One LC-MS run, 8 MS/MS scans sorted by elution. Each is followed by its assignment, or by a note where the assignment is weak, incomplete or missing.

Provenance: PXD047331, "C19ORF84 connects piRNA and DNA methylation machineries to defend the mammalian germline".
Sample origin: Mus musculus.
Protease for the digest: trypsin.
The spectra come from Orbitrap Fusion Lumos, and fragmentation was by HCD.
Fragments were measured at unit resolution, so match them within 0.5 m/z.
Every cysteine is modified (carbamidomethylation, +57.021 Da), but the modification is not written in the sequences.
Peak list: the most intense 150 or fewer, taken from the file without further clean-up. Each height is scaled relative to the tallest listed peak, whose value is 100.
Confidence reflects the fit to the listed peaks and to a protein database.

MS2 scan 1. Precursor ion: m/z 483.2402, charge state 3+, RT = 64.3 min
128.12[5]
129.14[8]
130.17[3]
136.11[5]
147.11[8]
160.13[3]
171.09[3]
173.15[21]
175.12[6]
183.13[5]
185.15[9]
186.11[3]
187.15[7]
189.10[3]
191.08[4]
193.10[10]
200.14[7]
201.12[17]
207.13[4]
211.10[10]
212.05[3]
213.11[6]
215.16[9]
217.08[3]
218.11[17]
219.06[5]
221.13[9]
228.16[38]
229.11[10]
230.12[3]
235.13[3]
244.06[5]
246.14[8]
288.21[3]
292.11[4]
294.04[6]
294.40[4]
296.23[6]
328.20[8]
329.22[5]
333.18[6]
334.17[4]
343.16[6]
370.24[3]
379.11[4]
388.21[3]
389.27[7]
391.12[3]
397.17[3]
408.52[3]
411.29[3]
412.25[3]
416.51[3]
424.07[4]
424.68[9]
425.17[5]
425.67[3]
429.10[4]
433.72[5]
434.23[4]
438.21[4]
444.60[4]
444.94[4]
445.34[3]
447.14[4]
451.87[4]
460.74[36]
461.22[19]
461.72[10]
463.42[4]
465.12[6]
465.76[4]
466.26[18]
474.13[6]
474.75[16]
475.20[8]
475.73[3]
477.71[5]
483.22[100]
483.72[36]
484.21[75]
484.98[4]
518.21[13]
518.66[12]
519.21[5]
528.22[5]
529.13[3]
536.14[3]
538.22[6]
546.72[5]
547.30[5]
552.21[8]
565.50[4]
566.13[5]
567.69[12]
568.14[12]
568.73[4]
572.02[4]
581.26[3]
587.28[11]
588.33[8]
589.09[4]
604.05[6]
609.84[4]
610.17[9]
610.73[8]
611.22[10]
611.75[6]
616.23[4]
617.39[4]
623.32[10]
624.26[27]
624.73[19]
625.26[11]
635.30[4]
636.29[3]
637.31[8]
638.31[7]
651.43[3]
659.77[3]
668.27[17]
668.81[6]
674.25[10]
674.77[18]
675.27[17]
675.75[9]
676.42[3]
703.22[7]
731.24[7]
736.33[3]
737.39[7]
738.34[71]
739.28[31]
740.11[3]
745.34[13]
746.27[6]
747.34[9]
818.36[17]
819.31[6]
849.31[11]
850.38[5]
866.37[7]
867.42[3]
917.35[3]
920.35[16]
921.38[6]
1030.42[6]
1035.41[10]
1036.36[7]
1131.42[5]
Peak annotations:
| m/z | ion |
|---|---|
| 147.11 | y1 +K |
| 218.11 | y2 +A |
| 333.18 | y3 +N(deam) |
| 736.33 | y6 +CKD |
| 920.35 | y8 +PS |
| 460.74 | y8^2 |
| 1035.41 | y9 +D |
| 518.21 | y9^2 |
| 567.69 | y10^2 +V |
| 624.26 | y11^2 +L |
| 674.77 | y12^2 +T |
| 201.12 | b2 +VT |
| 528.22 | b5 +LVD |
| 129.14 | y1-H2O |
| 200.14 | y2-H2O |
| 296.23 | b3-H2O |
| 173.15 | a2 |
| 921.38 | y8 13C |
| 1036.36 | y9 13C |
Peptide: VTLVDPSCKDN(deam)AK
Probability: 98%
Competing matches: nothing close
Formula: C60H102N16O23S | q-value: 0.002

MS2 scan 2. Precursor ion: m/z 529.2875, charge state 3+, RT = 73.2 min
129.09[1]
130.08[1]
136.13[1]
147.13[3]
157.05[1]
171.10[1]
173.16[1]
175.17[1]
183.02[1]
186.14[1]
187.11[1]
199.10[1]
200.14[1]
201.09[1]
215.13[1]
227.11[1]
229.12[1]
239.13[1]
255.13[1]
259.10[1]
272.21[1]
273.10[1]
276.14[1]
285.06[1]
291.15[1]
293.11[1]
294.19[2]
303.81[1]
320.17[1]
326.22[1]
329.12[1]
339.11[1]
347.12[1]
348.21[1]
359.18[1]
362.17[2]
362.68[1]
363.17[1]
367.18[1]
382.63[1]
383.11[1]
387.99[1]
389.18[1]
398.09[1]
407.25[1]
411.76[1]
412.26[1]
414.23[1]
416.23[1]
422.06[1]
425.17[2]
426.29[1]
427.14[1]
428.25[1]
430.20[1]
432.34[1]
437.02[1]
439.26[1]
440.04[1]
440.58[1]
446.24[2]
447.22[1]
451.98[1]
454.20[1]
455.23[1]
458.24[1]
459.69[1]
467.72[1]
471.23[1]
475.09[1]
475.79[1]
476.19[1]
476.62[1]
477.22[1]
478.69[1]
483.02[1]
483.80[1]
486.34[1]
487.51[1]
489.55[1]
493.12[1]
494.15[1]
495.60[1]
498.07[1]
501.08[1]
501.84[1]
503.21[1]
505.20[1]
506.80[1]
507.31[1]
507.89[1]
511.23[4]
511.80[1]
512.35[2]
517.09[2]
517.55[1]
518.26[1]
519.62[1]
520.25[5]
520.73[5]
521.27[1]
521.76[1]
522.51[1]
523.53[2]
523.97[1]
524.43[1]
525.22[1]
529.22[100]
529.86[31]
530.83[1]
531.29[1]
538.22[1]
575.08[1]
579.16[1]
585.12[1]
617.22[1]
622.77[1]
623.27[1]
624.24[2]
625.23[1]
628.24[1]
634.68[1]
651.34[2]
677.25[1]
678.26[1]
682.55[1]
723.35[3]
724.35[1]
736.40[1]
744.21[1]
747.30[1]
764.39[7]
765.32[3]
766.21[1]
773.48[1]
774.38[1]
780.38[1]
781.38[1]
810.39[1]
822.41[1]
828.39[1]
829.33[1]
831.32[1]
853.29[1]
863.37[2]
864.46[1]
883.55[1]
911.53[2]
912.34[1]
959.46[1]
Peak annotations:
| m/z | ion |
|---|---|
| 175.17 | y1 +R |
| 276.14 | y2 +T |
| 446.24 | y4 +GI |
| 677.25 | y6 +CA |
| 764.39 | y7 +S |
| 382.63 | y7^2 |
| 863.37 | y8 +V |
| 432.34 | y8^2 |
| 531.29 | y10^2 +VV |
| 623.27 | y12^2 +PS |
| 171.10 | b3^2 +SRP |
| 525.22 | b5 +PS |
| 624.24 | b6 +V |
| 723.35 | b7 +V |
| 362.17 | b7^2 |
| 822.41 | b8 +V |
| 411.76 | b8^2 |
| 455.23 | b9^2 +S |
| 157.05 | y1-H2O |
| 447.22 | y4 13C |
| 625.23 | b6 13C |
| 678.26 | y6 13C |
| 724.35 | b7 13C |
| 765.32 | y7 13C |
| 864.46 | y8 13C |
Peptide: SRPPSVVVSCAGITR
Probability: 99%
Competing matches: nothing close
Formula: C66H116N22O21S | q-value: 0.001

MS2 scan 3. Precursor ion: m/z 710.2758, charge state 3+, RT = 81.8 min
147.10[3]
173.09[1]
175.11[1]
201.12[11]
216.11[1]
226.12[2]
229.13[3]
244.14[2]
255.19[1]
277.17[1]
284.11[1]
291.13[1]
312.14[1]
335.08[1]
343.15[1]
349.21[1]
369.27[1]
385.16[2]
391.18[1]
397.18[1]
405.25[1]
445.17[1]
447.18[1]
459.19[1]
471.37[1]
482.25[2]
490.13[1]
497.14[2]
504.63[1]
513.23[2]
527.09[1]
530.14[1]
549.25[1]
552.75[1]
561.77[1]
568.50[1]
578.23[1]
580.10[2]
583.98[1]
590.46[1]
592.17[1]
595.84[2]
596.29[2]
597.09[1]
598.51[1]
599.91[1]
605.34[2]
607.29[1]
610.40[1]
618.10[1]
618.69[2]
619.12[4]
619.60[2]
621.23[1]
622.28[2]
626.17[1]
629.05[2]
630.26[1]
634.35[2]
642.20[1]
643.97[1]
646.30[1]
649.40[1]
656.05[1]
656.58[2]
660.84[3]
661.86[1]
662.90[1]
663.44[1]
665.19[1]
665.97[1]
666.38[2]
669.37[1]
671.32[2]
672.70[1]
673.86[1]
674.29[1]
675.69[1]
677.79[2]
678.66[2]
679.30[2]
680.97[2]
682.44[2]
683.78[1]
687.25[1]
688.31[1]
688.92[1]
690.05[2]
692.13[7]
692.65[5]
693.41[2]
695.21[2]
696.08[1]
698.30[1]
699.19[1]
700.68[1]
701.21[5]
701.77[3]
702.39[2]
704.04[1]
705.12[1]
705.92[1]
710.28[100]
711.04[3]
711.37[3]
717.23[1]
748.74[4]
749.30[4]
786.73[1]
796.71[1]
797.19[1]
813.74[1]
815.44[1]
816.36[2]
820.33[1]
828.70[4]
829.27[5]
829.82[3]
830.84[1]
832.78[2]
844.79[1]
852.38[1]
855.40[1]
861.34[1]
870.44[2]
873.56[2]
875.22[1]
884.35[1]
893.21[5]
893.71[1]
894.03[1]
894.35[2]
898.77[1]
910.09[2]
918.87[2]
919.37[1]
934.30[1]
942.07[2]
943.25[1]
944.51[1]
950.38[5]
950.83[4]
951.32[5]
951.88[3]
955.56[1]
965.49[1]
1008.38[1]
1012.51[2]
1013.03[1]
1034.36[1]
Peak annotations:
| m/z | ion |
|---|---|
| 175.11 | y1 +R |
| 335.08 | y2 +C |
| 482.25 | y3 +F |
| 619.12 | y4 +H |
| 1008.38 | y8 |
| 561.77 | y9^2 +N |
| 692.13 | y11^2 +M(ox)N |
| 748.74 | y12^2 +L |
| 829.27 | y13^2 +C |
| 893.21 | y14^2 +E |
| 950.38 | y15^2 +N |
| 229.13 | b2 +DI |
| 343.15 | b3 +N |
| 201.12 | a2 |
Peptide: DINECLM(ox)NNGGCDHFCR picked at isotope +1
Probability: 99%
Competing matches: nothing close
Formula: C82H126N28O31S4 | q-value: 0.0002

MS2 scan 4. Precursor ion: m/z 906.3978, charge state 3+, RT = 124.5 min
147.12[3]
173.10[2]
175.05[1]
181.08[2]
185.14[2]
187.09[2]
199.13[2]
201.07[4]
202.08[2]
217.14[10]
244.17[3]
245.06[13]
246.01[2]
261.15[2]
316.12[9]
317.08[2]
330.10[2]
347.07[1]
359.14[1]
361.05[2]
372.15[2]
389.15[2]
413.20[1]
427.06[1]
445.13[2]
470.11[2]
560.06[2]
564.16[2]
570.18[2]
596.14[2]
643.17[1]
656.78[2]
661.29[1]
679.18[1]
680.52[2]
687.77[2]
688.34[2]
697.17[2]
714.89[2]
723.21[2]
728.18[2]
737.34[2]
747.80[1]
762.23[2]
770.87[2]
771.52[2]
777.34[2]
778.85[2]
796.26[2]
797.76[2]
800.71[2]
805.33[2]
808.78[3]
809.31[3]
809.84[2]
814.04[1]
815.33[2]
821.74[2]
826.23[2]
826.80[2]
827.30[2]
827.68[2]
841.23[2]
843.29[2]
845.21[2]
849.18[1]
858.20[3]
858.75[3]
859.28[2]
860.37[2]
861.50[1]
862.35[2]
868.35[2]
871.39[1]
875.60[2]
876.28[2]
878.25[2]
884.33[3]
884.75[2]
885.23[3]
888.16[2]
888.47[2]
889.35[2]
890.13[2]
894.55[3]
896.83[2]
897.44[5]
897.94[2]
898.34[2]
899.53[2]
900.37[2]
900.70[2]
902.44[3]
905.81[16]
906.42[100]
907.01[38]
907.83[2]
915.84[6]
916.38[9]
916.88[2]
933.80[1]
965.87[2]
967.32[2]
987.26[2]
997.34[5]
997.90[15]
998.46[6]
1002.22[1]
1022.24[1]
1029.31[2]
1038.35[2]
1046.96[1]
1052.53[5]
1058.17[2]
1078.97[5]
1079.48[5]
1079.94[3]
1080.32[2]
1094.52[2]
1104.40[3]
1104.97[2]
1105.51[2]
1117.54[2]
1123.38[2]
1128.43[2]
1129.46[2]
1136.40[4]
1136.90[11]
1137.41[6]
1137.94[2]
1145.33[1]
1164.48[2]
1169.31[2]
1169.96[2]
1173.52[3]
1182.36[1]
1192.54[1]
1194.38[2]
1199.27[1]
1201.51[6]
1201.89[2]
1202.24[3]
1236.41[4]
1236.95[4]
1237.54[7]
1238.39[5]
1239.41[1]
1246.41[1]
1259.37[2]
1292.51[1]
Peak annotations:
| m/z | ion |
|---|---|
| 147.12 | y1 +K |
| 261.15 | y2 +N |
| 389.15 | y3 +Q |
| 1237.54 | y10 |
| 687.77 | y11^2 +H |
| 916.38 | y15^2 |
| 997.90 | y16^2 +Y |
| 1078.97 | y17^2 +Y |
| 1136.90 | y18^2 +D |
| 1201.51 | y19^2 +E |
| 245.06 | b2 +DE |
| 316.12 | b3 +A |
| 445.13 | b4 +E |
| 560.06 | b5 +D |
| 723.21 | b6 +Y |
| 1164.48 | b19^2 |
| 217.14 | a2 |
| 1238.39 | y10 13C |
Peptide: DEAEDYYDVIEHPM(ox)DFQTIQNK picked at isotope +1
Probability: 95%
Competing matches: nothing close
Formula: C118H170N28O44S | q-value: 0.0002

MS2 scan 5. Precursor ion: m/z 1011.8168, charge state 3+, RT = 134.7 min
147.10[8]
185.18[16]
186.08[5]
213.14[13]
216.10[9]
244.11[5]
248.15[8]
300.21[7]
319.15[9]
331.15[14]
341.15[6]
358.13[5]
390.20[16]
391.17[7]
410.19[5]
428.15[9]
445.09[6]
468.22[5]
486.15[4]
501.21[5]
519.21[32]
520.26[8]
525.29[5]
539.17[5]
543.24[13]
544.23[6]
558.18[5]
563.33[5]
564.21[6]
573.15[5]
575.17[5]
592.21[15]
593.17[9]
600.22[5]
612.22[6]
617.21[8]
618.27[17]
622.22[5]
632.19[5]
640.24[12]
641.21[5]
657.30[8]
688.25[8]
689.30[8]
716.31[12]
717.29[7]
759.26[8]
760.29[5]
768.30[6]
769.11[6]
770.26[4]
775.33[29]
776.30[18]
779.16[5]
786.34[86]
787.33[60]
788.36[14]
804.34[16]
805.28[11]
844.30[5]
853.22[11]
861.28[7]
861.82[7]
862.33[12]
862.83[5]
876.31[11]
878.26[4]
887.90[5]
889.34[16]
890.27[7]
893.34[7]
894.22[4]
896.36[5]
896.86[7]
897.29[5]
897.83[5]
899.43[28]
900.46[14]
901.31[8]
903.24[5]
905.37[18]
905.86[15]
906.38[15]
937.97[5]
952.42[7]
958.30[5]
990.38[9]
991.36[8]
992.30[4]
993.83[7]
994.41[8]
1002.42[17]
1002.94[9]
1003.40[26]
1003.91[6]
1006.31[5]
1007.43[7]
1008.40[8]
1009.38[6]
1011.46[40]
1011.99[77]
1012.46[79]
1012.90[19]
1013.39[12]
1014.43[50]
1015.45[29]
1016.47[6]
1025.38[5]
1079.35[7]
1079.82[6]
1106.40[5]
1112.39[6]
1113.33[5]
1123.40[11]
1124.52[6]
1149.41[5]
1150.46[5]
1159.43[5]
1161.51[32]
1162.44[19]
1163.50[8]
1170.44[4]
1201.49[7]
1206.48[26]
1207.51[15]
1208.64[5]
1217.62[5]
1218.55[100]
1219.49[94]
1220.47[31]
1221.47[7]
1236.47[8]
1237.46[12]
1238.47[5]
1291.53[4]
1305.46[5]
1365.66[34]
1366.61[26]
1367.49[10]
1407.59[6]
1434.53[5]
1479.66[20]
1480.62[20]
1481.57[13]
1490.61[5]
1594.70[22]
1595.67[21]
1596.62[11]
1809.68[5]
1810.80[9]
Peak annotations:
| m/z | ion |
|---|---|
| 147.10 | y1 +K |
| 563.33 | y6 |
| 775.33 | y8 +PN(deam) |
| 889.34 | y9 +N |
| 1002.42 | y10 +L |
| 1149.41 | y11 +F |
| 1206.48 | y12 +G |
| 1490.61 | y15 +GQV |
| 937.97 | y19^2 |
| 617.21 | b5 |
| 716.31 | b6 +V |
| 876.31 | b7 +C |
| 1236.47 | b23^2 |
| 358.13 | b3-H2O |
| 776.30 | y8 13C |
| 890.27 | y9 13C |
| 1207.51 | y12 13C |
Peptide: EFVQLVCPDAGQQAGQVGFLNPN(deam)GSSQGK
Probability: 25%
Competing matches: EFVQLVCPDAGQQAGQVGFLNPNGSSQ(deam)GK (20%)
These differ only in where the modification sits.

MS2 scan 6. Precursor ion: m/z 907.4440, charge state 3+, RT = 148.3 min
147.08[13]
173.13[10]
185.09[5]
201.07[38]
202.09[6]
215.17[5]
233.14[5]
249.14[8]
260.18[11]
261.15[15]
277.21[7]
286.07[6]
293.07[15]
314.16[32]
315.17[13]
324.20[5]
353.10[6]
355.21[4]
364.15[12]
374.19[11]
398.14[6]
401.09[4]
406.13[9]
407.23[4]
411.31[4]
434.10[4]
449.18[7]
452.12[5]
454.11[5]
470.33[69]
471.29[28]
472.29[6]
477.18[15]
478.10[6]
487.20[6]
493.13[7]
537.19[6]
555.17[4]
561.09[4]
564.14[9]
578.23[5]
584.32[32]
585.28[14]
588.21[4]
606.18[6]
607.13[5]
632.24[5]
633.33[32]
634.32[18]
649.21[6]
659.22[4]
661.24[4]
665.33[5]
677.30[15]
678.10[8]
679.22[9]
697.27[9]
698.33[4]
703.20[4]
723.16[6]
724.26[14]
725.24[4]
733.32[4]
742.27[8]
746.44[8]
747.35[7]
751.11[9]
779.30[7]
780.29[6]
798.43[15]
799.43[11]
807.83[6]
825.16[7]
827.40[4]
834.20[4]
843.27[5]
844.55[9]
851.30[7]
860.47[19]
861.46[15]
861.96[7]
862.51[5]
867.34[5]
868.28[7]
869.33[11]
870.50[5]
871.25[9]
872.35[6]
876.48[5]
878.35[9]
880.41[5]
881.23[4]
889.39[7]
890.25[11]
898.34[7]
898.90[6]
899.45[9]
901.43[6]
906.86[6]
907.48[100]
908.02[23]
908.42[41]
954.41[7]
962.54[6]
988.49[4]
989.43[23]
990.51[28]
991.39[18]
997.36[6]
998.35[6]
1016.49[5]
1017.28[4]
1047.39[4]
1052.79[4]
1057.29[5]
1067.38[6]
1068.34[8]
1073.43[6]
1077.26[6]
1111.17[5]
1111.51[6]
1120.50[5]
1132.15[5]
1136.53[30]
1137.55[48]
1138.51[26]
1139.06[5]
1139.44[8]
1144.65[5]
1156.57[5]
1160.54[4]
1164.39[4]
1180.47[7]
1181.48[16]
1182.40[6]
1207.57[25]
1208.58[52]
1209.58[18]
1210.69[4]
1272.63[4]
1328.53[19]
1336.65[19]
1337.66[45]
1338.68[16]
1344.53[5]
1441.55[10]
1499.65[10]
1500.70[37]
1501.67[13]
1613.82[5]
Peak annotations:
| m/z | ion |
|---|---|
| 487.20 | y4 |
| 798.43 | y7 +TLP |
| 1016.49 | b9 |
| 1073.43 | b10 +G |
| 861.96 | b16^2 |
| 452.12 | b4-NH3 |
| 584.32 | y5 or b5 |
| 697.27 | b6 or y6 |
| 869.33 | b8 or y8 |
| 1068.34 | b20^2 or y20^2 |
| 901.43 | parent-H2O^3 |
Peptide: WGPQDLATFGVCSTDSQATLPALQR picked at isotope +1
Probability: 85%
Competing matches: nothing close
Formula: C118H183N33O39S | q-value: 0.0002

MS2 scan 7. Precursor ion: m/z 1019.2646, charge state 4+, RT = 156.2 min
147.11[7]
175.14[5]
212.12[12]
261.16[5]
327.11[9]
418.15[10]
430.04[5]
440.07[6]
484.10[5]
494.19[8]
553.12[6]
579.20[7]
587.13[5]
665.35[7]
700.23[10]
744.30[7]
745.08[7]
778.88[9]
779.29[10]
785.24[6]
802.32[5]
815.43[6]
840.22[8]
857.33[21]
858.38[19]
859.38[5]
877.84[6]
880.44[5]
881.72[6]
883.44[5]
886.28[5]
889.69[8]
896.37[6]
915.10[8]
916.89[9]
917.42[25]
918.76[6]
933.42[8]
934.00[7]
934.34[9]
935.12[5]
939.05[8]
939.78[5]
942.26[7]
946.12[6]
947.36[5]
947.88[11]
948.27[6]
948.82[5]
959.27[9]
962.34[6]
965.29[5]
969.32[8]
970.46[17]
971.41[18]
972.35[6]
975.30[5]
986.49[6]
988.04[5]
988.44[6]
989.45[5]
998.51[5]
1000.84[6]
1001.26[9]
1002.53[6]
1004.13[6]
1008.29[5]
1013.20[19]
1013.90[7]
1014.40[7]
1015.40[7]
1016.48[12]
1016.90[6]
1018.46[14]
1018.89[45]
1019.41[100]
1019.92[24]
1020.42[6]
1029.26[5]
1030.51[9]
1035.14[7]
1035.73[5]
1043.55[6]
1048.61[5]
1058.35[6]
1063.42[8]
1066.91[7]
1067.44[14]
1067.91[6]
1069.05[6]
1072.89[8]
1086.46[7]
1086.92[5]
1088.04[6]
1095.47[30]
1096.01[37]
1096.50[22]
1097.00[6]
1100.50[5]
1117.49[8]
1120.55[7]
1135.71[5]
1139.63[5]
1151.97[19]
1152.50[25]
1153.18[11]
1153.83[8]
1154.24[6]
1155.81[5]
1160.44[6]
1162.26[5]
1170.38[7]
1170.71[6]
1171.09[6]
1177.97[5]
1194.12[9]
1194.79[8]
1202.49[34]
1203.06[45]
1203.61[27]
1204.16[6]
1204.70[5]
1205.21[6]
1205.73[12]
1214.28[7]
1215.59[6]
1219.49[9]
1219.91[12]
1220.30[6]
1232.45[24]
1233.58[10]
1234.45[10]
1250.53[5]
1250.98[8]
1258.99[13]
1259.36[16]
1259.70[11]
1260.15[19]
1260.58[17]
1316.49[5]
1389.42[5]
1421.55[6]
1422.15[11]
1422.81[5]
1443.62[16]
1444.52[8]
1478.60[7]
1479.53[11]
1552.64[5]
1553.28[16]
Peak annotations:
| m/z | ion |
|---|---|
| 175.14 | y1 +R |
| 484.10 | y4 +HAT |
| 858.38 | y7 +NFI |
| 971.41 | y8 +I |
| 1067.44 | y18^2 |
| 1096.01 | y19^2 +G |
| 1152.50 | y20^2 +I |
| 1203.06 | y21^2 +T |
| 1259.36 | y22^2 +L |
| 1478.60 | y26^2 |
| 418.15 | b4 |
| 857.33 | b8 |
| 970.46 | b9 +I |
| 1117.49 | b10 +F |
| 1232.45 | b11 +D |
| 1443.62 | b13 +PN |
| 1100.50 | b10-NH3 |
| 859.38 | y7 13C |
| 972.35 | y8 13C |
| 1233.58 | b11 13C |
| 1444.52 | b13 13C |
Peptide: VGFNPNDIIFDPNILTIGTGM(ox)EEHNLYAINFIHATR picked at isotope +1
Probability: 70%
Competing matches: VGFNPNDIIFDPNILTIGTGM(ox)EEHN(deam)LYAINFIHATR (25%)
The 1 Da shift has two readings: isotope or deamidation.

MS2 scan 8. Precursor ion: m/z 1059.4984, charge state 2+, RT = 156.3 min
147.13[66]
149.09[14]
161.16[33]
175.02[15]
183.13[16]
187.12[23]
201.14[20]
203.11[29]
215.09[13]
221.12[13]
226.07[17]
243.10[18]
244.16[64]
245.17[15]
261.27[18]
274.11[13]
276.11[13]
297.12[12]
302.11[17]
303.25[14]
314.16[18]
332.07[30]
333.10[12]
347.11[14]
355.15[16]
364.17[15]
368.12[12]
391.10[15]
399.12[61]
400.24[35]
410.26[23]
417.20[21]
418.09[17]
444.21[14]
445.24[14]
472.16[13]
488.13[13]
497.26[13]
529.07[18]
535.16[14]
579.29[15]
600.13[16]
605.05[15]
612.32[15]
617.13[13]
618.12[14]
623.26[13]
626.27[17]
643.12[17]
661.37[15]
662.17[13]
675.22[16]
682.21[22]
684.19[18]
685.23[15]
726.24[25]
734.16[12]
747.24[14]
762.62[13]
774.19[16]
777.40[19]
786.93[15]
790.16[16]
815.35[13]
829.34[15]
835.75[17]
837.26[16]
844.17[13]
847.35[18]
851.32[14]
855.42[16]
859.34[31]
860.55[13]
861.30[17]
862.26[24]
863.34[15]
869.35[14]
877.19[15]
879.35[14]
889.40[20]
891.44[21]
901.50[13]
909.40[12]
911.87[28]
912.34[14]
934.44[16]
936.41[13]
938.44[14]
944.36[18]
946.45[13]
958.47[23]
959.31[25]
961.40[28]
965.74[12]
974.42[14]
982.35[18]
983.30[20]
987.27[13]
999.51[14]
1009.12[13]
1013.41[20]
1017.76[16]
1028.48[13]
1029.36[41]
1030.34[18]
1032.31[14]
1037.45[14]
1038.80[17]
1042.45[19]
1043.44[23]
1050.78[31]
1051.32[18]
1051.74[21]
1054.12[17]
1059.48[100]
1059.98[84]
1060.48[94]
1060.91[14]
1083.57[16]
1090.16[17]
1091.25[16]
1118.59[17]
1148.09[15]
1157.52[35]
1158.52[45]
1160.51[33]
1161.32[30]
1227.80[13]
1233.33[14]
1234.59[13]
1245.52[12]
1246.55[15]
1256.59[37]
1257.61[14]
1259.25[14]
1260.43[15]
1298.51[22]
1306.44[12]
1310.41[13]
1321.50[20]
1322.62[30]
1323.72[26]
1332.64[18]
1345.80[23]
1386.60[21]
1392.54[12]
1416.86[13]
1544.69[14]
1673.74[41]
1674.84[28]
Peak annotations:
| m/z | ion |
|---|---|
| 147.13 | y1 +K |
| 244.16 | y2 +P |
| 400.24 | y4 +GV |
| 859.34 | y8 |
| 958.47 | y9 +V |
| 1029.36 | y10 +A |
| 1157.52 | y11 +Q |
| 579.29 | y11^2 |
| 1256.59 | y12 +V |
| 1673.74 | y15 +CQE |
| 203.11 | b2 +N(deam)S |
| 332.07 | b3 +E |
| 605.05 | b5 +IC |
| 862.26 | b7 +QE |
| 961.40 | b8 +V |
| 1160.51 | b10 +QA |
| 314.16 | b3-H2O |
| 944.36 | b8-NH3 |
| 175.02 | a2 |
| 417.20 | a4 |
| 1050.78 | parent-H2O^2 |
| 863.34 | b7 13C |
| 1030.34 | y10 13C |
| 1161.32 | b10 13C |
| 1257.61 | y12 13C |
| 1674.84 | y15 13C |
Peptide: N(deam)SEICQEVQAVCDALGVPK
Probability: 98%
Competing matches: nothing close
Formula: C87H144N24O33S2 | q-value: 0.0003